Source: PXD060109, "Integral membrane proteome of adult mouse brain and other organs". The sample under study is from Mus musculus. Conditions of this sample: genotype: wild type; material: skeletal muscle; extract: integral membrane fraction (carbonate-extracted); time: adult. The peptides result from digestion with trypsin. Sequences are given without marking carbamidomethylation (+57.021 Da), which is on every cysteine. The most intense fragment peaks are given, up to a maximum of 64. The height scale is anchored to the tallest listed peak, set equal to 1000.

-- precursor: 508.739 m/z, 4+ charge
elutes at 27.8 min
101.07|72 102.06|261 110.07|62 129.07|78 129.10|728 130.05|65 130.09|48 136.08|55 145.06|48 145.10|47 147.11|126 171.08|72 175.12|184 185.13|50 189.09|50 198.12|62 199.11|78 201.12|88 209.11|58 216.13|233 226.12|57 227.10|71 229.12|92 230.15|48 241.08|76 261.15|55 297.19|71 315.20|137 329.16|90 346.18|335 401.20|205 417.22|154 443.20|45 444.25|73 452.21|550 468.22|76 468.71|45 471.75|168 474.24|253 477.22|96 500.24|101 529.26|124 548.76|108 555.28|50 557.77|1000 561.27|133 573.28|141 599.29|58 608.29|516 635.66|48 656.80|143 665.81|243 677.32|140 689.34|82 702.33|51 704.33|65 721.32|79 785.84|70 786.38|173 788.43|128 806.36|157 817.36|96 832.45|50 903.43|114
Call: SKVEEEDTGDRPGASGAGNR (confidence 0.99)
PTMs: none | Elemental formula: C79H130N28O35 | Calculated mass: 2030.9253 Da | Intensity explained: 60% | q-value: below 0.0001 | Protein match: EH domain binding protein 1-like 1 (Ehbp1l1, E9QP49) | Position in protein: 376-395 | Measured neutral mass: 2030.927 Da
Matched peaks: 101.07 = internal-GA-CO; 102.06 = immonium E; 129.07 = internal-GA; 145.06 = internal-SG; 175.12 = y1; 198.12 = b2-H2O; 199.11 = b2-NH3; 201.12 = internal-VE-CO; 209.11 = y4++; 216.13 = b2; 226.12 = internal-PGA; 229.12 = internal-VE; 297.19 = b3-H2O; 315.20 = b3; 329.16 = y3-NH3; 346.18 = y3; 417.22 = y4; 444.25 = b4; 471.75 = y10++; 474.24 = y5; 529.26 = y11++; 548.76 = y12-H2O++; 555.28 = b5-H2O; 557.77 = y12++; 561.27 = y6; 573.28 = b5; 599.29 = y13-H2O++; 608.29 = y13++; 656.80 = y14-H2O++; 665.81 = y14++; 702.33 = b6; 721.32 = y15-H2O++; 785.84 = y16-H2O++; 817.36 = b7